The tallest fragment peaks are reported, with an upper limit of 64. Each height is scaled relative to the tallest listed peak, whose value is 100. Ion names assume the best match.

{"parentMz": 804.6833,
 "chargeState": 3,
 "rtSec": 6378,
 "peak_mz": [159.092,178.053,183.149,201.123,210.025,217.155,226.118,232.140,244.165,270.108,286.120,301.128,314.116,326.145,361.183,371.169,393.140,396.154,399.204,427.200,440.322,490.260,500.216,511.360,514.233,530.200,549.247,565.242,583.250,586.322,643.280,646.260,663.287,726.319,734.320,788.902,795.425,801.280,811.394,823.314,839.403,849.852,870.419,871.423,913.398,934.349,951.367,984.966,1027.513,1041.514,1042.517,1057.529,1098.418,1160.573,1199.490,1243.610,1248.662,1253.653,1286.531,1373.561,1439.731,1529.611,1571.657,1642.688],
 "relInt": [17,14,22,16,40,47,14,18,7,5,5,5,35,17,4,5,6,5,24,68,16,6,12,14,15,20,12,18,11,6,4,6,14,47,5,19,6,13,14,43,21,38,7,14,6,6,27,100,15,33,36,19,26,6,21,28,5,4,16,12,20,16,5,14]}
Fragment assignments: {"y2": 232.140, "a3": 286.120, "b3": 314.116, "internal PGGN": 326.145, "y3": 361.183, "a4": 399.204, "b4": 427.200, "b5": 514.233, "y5": 549.247, "b6-H2O": 583.250, "y6-NH3": 646.260, "y6": 663.287, "b8": 811.394, "y7": 823.314, "y16 2+": 849.852, "y8-NH3": 934.349, "y8": 951.367, "y10": 1199.490, "y11": 1286.531, "y12": 1373.561}
Match: C[Pyro-carbamidomethyl]AVISSIPGGNSSTFQC[Carbamidomethyl]NGMEGR
Certainty: moderate
Neutral mass: 2411.028 Da

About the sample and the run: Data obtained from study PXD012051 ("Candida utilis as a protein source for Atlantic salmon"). In terms of species, the sample is from Salmo salar. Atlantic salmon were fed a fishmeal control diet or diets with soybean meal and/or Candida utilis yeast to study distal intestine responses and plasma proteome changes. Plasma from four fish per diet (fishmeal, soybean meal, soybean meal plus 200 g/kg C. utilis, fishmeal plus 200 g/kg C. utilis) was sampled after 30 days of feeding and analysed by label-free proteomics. The sample: material: blood plasma. Proteins were proteolysed with trypsin. Measured on Q Exactive.